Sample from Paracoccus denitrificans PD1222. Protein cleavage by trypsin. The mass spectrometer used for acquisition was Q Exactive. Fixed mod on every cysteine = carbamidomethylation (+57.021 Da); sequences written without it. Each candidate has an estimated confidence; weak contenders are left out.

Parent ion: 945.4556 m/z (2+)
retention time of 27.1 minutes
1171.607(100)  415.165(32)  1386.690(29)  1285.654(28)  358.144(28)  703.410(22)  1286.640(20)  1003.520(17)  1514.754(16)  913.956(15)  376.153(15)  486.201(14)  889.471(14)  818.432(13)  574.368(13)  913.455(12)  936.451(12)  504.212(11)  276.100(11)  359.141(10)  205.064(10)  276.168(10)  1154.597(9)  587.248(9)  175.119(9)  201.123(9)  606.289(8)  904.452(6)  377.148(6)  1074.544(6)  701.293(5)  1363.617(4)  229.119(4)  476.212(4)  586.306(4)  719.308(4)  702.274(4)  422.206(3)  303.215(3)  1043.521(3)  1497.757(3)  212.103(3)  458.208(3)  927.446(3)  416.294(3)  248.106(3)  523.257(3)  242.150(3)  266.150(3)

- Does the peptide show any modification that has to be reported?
  Reportable modification: yes; oxidation on M3.

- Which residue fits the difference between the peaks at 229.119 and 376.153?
  The separation is 147.034, consistent with methionine (M) with oxidation at residue mass 147.035.

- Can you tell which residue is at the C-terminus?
  K, lysine.

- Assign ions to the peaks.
  303.215 [y2], 416.294 [y3], 574.368 [y5], 703.410 [y6], 818.432 [y7], 889.471 [y8], 1003.520 [y9], 1074.544 [y10], 1171.607 [y11], 586.306 [y11++], 1285.654 [y12], 1386.690 [y13], 1514.754 [y15], 229.119 [b2], 376.153 [b3], 504.212 [b5], 719.308 [b7], 1154.597 [y11-NH3], 1497.757 [y15-NH3], 358.144 [b3-H2O], 415.165 [b4-H2O], 486.201 [b5-H2O], 587.248 [b6-H2O], 701.293 [b7-H2O], 702.274 [b7-NH3], 201.123 [a2], 913.455 [prec-CH4SO++], 936.451 [prec-H2O++], 205.064 [internal M(+15.99)G], 212.103 [internal NP], 276.100 [internal M(+15.99)GA], 377.148 [internal M(+15.99)GAT], 913.956 [prec-CH4SO++ isotope]

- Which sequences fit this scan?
  EVM(+15.99)GATNPANADEGTIRK
Confidence in the match: 99%

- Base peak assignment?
  m/z 1171.607 is identified as y11, representing the last 11 residues (PANADEGTIRK), charge 1+.

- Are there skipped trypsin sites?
  1; cleavage was missed after R17.

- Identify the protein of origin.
  Nucleoside diphosphate kinase (ndk, A1B2U9), residues 88 to 105.

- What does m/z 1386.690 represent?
  The peak at m/z 1386.690 comes from y13, that is, the last 13 residues (TNPANADEGTIRK), charge 1+.